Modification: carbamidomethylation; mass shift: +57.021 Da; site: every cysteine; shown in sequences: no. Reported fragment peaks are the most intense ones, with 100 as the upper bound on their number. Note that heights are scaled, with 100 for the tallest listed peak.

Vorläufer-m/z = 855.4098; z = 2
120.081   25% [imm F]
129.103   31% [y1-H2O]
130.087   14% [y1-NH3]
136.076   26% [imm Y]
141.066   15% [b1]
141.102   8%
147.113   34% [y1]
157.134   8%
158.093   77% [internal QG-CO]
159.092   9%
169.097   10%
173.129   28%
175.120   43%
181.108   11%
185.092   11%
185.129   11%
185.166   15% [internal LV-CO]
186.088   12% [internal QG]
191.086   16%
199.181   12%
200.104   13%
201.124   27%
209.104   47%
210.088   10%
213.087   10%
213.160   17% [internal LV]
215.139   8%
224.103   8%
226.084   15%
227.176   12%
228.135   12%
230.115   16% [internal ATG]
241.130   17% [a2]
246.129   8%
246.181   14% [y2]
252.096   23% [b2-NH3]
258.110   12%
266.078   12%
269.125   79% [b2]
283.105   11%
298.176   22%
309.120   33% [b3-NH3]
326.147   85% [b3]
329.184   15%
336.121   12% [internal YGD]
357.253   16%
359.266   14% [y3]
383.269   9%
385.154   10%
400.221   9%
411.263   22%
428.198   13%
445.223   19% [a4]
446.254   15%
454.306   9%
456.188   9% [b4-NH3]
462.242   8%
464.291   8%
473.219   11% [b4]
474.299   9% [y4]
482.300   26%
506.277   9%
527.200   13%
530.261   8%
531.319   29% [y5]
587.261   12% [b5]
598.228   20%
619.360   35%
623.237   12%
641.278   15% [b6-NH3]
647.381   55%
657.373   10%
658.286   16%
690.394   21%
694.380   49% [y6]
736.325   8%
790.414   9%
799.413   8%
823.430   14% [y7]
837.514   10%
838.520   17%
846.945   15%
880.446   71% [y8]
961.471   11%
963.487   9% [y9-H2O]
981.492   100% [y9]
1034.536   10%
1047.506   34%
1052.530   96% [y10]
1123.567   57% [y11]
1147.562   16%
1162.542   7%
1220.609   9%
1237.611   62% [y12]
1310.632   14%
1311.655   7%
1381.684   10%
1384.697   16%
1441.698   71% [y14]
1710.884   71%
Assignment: [Delta:H(2)C(2)]-NQGFNAATGEYGDLVK, probability 70%; something else, probability 30%
Observed mass: 1708.805 Da

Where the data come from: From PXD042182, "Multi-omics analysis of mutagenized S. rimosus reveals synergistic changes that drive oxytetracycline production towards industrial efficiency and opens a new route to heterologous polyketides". Source species: Streptomyces rimosus subsp. rimosus. Recorded for this sample: material: cells. The proteins had been digested by trypsin. Spectrometer: Q Exactive HF. Processing: isotope clusters collapsed and converted to charge 1; other peaks left as measured.